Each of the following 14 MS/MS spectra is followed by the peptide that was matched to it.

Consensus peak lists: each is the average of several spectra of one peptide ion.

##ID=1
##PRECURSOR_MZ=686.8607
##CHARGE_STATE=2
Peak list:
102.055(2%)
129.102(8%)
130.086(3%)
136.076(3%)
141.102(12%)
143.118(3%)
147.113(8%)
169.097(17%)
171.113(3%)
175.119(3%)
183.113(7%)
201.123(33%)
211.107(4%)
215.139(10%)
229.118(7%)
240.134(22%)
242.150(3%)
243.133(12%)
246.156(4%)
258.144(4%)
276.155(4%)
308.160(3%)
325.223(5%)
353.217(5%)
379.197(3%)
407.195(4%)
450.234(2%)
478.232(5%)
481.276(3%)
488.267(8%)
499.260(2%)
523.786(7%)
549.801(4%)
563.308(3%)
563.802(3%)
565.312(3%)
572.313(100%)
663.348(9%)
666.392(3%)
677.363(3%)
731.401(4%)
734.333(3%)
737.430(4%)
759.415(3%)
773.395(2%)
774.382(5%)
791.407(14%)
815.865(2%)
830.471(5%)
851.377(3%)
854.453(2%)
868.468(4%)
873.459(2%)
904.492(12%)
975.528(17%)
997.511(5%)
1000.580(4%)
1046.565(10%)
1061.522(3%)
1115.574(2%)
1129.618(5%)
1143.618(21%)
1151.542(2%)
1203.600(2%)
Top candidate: EVPAAIQK[Carboxymethyl]AMEK (highly likely)
Explained peaks: y1 (147.113); y2 (276.155); y3 (407.195); y4 (478.232); b2 (229.118); y1-H2O (129.102); y1-NH3 (130.086); y2-H2O (258.144); y6-H2O (774.382); y10-H2O++ (563.802); b2-H2O (211.107); b3-H2O (308.160); b4-H2O (379.197); b5-H2O (450.234); a1 (102.055); a2 (201.123)

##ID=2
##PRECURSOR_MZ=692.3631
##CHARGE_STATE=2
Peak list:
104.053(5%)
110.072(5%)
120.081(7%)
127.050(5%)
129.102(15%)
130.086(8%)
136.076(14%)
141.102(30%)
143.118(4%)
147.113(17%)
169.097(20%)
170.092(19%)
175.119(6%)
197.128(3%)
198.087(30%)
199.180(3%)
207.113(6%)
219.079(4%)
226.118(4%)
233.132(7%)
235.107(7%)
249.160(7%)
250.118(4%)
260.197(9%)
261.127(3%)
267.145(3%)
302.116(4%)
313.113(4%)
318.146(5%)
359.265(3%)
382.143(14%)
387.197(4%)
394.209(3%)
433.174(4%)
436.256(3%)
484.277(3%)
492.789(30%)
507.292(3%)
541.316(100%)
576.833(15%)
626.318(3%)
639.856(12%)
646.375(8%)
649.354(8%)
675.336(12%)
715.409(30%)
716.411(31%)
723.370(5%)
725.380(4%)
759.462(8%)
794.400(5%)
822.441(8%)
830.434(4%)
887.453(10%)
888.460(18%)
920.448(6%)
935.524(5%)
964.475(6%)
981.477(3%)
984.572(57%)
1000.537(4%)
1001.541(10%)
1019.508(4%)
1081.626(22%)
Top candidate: [Succinyl]-MAPPQISAEVLK (almost certain)
Explained peaks: y1 (147.113); y2 (260.197); y3 (359.265); y6 (646.375); y7 (759.462); y9 (984.572); y9++ (492.789); y10 (1081.626); y10++ (541.316); y11++ (576.833); y1-H2O (129.102); y1-NH3 (130.086); y9-NH3++ (484.277); b3-H2O (382.143); int. AP-CO (141.102); int. AP (169.097); int. PQ (226.118); int. APPQ (394.209); int. PPQI (436.256); int. PQISAE (626.318); Imm-M (104.053)

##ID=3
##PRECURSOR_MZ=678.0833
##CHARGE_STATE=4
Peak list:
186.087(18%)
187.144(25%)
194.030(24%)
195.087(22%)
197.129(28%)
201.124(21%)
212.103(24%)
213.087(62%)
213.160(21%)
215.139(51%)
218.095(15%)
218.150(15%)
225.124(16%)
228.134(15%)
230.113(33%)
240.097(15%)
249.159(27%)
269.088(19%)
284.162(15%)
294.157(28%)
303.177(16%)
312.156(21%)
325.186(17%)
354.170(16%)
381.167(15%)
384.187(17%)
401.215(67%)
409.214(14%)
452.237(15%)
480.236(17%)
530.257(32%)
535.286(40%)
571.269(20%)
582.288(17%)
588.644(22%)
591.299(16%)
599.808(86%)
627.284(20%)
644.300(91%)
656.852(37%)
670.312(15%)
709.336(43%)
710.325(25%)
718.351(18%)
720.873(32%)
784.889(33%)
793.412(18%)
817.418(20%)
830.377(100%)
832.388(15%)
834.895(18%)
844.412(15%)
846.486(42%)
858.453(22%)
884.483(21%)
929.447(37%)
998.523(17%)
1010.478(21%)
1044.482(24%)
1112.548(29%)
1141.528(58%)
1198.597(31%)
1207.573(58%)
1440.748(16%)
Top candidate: KERLEEVNAELEQPDVWNEPER (almost certain)
Explained peaks: y3 (401.215); y4 (530.257); y5 (644.300); y6 (830.377); y7 (929.447); y8 (1044.482); y9 (1141.528); y9++ (571.269); b7 (884.483); b8 (998.523); b9++ (535.286); b10 (1198.597); b10++ (599.808); b12 (1440.748); b12++ (720.873); b13++ (784.889); y3-NH3 (384.187); b10-NH3++ (591.299); int. NA (186.087); int. PD (213.087); int. PDV (312.156)

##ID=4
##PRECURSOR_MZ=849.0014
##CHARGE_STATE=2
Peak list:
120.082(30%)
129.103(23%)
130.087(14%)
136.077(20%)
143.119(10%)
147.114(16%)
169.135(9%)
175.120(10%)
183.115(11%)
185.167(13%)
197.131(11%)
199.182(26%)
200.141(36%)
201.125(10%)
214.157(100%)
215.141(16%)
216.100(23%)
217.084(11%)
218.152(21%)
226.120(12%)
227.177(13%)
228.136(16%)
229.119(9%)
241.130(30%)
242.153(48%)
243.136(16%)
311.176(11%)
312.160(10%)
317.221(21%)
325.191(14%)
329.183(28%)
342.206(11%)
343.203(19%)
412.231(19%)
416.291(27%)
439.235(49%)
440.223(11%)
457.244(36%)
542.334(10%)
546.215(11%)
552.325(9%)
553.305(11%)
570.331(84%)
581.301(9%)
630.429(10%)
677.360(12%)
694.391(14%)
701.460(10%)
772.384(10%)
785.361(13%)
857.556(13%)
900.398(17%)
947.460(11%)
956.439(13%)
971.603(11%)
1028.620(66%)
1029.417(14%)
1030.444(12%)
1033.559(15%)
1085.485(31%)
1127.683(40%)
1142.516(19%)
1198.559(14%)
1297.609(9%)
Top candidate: [Carbamidomethyl]-ALTNLVGNGVATIVVAK (almost certain)
Explained peaks: y1 (147.114); y2 (218.152); y3 (317.221); y4 (416.291); y6 (630.429); y7 (701.460); y9 (857.556); y10 (971.603); y11 (1028.620); y12 (1127.683); b2 (242.153); b3 (343.203); b4 (457.244); b5 (570.331); y1-H2O (129.103); y1-NH3 (130.087); y2-H2O (200.141); y2-NH3 (201.125); b3-H2O (325.191); b4-H2O (439.235); b4-NH3 (440.223); b5-H2O (552.325); b5-NH3 (553.305); a2 (214.157); a5 (542.334); int. LT-H2O (197.131); int. LT (215.141); int. TN (216.100); int. NL (228.136); int. LTN-H2O (311.176); int. LTN (329.183)

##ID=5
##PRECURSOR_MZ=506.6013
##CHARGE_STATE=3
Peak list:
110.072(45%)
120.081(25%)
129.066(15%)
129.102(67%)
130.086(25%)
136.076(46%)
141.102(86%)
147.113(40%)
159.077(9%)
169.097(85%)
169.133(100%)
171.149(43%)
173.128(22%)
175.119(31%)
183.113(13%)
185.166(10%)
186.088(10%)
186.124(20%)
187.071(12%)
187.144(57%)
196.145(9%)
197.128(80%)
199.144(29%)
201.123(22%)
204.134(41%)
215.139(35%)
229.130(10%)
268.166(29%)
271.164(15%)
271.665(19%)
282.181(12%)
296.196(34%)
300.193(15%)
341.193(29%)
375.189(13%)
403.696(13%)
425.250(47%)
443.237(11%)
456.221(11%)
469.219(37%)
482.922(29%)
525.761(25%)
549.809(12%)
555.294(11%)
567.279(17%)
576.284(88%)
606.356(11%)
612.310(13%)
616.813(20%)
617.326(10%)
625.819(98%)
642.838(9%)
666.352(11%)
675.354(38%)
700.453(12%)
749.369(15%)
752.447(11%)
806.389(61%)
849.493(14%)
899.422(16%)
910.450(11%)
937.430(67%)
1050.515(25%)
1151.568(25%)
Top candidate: APVVTIMGH[Carbamidomethyl]VDHGK (highly likely) / APVVTIMGHVD[Carbamidomethyl]HGK (less likely)
Explained peaks (top candidate): y1 (147.113); y2 (204.134); y3 (341.193); y4 (456.221); y5 (555.294); y6 (749.369); y6++ (375.189); y7 (806.389); y7++ (403.696); y8 (937.430); y8++ (469.219); y9 (1050.515); y9++ (525.761); y10 (1151.568); y10++ (576.284); y11++ (625.819); y12++ (675.354); y13+++ (482.922); b2 (169.097); b3 (268.166); y1-H2O (129.102); y1-NH3 (130.086); y2-H2O (186.124); y10-H2O++ (567.279); y11-H2O++ (616.813); y12-H2O++ (666.352); a2 (141.102); int. PV-CO (169.133); int. VV-CO (171.149); int. VT-CO (173.128); int. VT-H2O (183.113); int. TI-CO (187.144); int. PV (197.128); int. VV (199.144); int. VT (201.123); int. TI (215.139); int. VVT-H2O (282.181); int. PVV (296.196); int. VVT (300.193); Imm-H (110.072)

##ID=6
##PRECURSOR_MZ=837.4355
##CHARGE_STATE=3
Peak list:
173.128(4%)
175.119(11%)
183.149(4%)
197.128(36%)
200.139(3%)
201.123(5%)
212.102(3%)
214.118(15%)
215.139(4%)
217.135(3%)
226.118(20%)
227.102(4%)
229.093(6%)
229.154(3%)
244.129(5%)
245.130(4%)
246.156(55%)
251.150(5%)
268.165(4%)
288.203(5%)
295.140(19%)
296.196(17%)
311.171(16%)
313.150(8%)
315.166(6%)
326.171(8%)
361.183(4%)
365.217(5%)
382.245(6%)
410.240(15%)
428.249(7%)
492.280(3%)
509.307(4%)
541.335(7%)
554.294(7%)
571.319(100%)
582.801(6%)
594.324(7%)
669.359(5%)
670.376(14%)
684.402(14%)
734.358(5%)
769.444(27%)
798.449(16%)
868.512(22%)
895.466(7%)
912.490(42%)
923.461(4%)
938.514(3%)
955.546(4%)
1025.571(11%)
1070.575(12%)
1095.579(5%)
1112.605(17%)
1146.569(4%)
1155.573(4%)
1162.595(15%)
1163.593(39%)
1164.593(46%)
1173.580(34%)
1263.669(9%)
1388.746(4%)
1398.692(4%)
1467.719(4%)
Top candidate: KGEILEVVSDCPQSINNIPLDAR (almost certain)
Explained peaks: y1 (175.119); y2 (246.156); y3 (361.183); y5 (571.319); y6 (684.402); y7 (798.449); y8 (912.490); y9 (1025.571); y10 (1112.605); y12++ (669.359); b3 (315.166); b4 (428.249); b5 (541.335); b6 (670.376); b7 (769.444); b8 (868.512); b9 (955.546); b10 (1070.575); b11 (1173.580); b13 (1398.692); y5-NH3 (554.294); y8-NH3 (895.466); y10-NH3 (1095.579); b4-H2O (410.240); b9-NH3 (938.514); b11-H2O (1155.573); b14-H2O (1467.719); b14-H2O++ (734.358); int. SI-CO (173.128); int. SI (201.123); int. PQ (226.118); int. NN (229.093); int. PQS-H2O (295.140); int. PQS (313.150); int. PLD (326.171)

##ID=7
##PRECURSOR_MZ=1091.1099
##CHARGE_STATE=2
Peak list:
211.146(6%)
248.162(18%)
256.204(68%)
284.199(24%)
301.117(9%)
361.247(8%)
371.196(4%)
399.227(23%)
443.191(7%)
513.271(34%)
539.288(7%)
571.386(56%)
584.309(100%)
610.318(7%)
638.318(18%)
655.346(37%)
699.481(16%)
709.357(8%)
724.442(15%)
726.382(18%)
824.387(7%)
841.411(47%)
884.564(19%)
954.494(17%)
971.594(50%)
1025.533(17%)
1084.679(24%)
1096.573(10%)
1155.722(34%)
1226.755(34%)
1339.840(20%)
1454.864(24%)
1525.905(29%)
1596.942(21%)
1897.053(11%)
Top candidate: [Carboxymethyl]-LLDNAAADLAAISGQKPLITK (almost certain)
Explained peaks: y2 (248.162); y3 (361.247); y5 (571.386); y6 (699.481); y8 (884.564); y9 (971.594); y10 (1084.679); y11 (1155.722); y12 (1226.755); y13 (1339.840); y14 (1454.864); y15 (1525.905); y16 (1596.942); y19 (1897.053); b6-H2O (638.318); b7-H2O (709.357); b8-H2O (824.387); int. PL (211.146); int. DNA (301.117); int. AADL (371.196)

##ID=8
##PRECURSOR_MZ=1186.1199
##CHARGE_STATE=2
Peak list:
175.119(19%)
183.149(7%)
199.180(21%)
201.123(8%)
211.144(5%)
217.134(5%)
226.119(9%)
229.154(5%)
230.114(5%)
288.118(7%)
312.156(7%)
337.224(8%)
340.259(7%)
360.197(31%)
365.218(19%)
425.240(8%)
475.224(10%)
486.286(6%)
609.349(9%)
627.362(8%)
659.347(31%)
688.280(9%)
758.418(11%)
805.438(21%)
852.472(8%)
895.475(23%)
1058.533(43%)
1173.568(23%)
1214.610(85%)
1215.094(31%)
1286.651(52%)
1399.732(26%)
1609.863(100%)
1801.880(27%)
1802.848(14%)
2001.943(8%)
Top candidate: LLLSEAC[Dioxidation]PLILDYHVALDNAR (almost certain)
Explained peaks: y1 (175.119); y3 (360.197); y4 (475.224); y6 (659.347); y7 (758.418); y8 (895.475); y9 (1058.533); y10 (1173.568); y11 (1286.651); y12 (1399.732); y14 (1609.863); y14++ (805.438); b3 (340.259); b6 (627.362); b6-H2O (609.349); a2 (199.180); int. PL-CO (183.149); int. LS (201.123); int. PL (211.144); int. SEA (288.118)

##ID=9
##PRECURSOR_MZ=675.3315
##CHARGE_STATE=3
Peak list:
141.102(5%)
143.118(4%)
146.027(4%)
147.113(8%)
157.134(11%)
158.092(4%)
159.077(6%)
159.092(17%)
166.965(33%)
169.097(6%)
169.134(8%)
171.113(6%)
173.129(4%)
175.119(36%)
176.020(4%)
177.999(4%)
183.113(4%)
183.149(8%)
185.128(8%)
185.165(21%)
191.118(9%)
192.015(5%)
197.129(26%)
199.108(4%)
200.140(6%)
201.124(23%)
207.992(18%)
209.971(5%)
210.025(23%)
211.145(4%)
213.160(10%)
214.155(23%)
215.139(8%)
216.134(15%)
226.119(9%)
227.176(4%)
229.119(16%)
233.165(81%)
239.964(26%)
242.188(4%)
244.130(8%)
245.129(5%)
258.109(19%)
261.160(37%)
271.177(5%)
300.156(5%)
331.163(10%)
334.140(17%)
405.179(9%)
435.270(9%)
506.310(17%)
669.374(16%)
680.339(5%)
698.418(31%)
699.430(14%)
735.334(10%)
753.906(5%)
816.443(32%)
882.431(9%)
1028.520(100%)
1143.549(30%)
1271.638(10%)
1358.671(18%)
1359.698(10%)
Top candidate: LFADAF[Deamidated]SKDPDFYAFIR (almost certain)
Explained peaks: y1 (175.119); y3 (435.270); y4 (506.310); y5 (669.374); y6 (816.443); y8 (1028.520); y9 (1143.549); y10 (1271.638); y11 (1358.671); y15++ (882.431); b2 (261.160); y1-NH3 (158.092); y2-NH3 (271.177); b7-H2O (735.334); a2 (233.165); int. SK (216.134); int. KD (244.130); int. ADA (258.109); int. SKD (331.163); int. FAD (334.140); int. FADA (405.179)

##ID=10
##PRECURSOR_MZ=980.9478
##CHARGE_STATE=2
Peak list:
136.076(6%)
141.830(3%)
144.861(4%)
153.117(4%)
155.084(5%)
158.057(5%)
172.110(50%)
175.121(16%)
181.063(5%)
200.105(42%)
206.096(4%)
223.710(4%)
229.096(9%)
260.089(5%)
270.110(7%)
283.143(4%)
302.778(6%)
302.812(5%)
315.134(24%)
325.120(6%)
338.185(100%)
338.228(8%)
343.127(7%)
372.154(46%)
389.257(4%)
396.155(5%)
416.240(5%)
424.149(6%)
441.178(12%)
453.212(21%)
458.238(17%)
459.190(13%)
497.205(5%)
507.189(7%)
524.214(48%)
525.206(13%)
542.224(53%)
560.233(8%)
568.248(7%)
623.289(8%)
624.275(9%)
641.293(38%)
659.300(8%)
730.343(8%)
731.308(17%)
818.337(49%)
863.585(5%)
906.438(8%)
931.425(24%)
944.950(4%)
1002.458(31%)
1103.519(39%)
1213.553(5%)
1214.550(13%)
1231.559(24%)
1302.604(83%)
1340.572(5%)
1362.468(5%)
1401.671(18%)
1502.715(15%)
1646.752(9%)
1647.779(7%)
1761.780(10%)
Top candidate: [Carbamidomethyl]-AADGSTVAQTALSYDDYR (almost certain)
Explained peaks: y1 (175.121); y2 (338.185); y3 (453.212); y4 (568.248); y5 (731.308); y6 (818.337); y7 (931.425); y8 (1002.458); y9 (1103.519); y10 (1231.559); y11 (1302.604); y12 (1401.671); y13 (1502.715); y15 (1646.752); y16 (1761.780); b2 (200.105); b3 (315.134); b4 (372.154); b5 (459.190); b6 (560.233); b7 (659.300); b8 (730.343); y10-NH3 (1214.550); b5-H2O (441.178); b6-H2O (542.224); b7-H2O (641.293); b13-NH3 (1213.553); a2 (172.110); int. DGS (260.089); Imm-Y (136.076); y15 iso1 (1647.779)

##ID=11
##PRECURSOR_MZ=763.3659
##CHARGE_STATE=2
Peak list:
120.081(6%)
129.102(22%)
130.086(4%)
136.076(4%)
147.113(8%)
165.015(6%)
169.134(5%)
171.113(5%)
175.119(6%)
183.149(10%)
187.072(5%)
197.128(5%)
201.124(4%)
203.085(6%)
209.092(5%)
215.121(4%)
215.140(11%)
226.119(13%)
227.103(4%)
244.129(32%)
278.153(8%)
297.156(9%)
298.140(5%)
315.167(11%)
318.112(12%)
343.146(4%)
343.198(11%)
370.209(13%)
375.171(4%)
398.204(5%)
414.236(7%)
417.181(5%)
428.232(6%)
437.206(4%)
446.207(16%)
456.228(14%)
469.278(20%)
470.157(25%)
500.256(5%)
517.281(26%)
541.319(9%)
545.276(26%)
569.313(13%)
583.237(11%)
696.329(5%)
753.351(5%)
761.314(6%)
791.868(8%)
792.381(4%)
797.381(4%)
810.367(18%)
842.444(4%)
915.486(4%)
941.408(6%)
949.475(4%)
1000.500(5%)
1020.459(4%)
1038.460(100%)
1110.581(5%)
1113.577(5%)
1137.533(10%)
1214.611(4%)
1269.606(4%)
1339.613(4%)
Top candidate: KDAMVPMGGLLC[Dioxidation]MK (almost certain)
Explained peaks: y1 (147.113); y2 (278.153); b2 (244.129); b3 (315.167); b4 (446.207); b5 (545.276); b10 (1000.500); b11 (1113.577); y1-H2O (129.102); y1-NH3 (130.086); b2-H2O (226.119); b2-NH3 (227.103); b3-H2O (297.156); b3-NH3 (298.140); a5 (517.281); int. DAM (318.112); int. PMGG (343.146); int. DAMV (417.181); int. PMGGL (456.228); int. PMGGLL (569.313)

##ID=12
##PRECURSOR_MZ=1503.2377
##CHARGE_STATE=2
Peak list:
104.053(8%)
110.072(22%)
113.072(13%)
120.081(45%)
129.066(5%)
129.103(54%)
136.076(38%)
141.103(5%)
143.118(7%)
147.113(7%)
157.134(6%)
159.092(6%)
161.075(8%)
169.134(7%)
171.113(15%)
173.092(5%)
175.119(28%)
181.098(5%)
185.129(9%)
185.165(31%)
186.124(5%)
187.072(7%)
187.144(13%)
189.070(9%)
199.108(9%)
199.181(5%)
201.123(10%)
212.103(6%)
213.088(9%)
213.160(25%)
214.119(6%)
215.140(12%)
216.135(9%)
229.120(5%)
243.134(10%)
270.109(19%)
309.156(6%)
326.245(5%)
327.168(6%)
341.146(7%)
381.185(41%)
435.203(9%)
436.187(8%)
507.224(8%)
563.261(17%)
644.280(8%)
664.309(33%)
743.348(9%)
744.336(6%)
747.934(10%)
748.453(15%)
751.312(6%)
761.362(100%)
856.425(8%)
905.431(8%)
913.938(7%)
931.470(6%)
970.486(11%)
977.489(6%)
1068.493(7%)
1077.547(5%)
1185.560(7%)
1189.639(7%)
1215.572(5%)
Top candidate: GMVNNKFNYFIM[Oxidation]SKLAEAGIPTQMER (highly likely)
Explained peaks: y1 (175.119); y3 (435.203); y4 (563.261); y5 (664.309); y6 (761.362); y8 (931.470); b2 (189.070); b8 (905.431); b9 (1068.493); b10 (1215.572); y6-H2O (743.348); y6-NH3 (744.336); y11-NH3 (1185.560); a2 (161.075); int. AG (129.066); int. GI-CO (143.118); int. LA-CO (157.134); int. GI (171.113); int. PT-H2O (181.098); int. LA (185.129); int. VN-CO (186.124); int. PT (199.108); int. VN (214.119); int. SK (216.135); int. PTQ-H2O (309.156); int. PTQ (327.168); Imm-M (104.053); Imm-F (120.081); Imm-Y (136.076)

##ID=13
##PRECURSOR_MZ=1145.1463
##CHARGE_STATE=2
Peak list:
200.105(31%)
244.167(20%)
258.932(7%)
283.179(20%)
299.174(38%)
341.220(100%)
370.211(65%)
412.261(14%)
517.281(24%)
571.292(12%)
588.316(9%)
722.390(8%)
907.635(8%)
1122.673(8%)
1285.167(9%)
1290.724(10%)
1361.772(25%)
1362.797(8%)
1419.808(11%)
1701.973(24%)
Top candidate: [Carbamidomethyl]-AAVAFAPGKPLEIVEIDVAPPK (highly likely)
Explained peaks: y2 (244.167); y3 (341.220); y4 (412.261); y13 (1419.808); y16 (1701.973); b2 (200.105); b3 (299.174); b4 (370.211); b5 (517.281); b6 (588.316); int. PGK (283.179)

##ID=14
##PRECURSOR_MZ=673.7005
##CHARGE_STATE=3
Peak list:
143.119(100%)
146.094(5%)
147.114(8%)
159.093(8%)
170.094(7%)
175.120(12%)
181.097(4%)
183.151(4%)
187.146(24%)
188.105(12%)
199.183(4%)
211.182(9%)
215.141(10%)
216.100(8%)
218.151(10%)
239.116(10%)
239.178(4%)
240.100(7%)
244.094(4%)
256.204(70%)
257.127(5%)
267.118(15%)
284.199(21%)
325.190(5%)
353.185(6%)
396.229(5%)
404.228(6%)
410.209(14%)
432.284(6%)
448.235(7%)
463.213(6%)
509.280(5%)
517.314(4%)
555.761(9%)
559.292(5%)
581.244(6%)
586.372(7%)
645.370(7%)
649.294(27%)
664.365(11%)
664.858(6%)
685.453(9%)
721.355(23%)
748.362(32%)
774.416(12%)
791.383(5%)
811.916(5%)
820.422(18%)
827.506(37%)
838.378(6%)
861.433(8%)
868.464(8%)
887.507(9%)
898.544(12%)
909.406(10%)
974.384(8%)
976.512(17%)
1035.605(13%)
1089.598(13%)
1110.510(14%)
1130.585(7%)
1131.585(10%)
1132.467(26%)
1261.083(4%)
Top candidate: [Carbamidomethyl]-ILLSNDDGVHAPGIQTLAK (highly likely)
Explained peaks: y1 (147.114); y2 (218.151); y4 (432.284); y8 (827.506); y9 (898.544); y10 (1035.605); y16++ (811.916); y17++ (868.464); b2 (284.199); a1 (143.119); a2 (256.204); int. TL-CO (187.146); int. TL (215.141); int. PGIQ (396.229)

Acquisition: The sample material stems from Escherichia coli. Fragmentation method: HCD.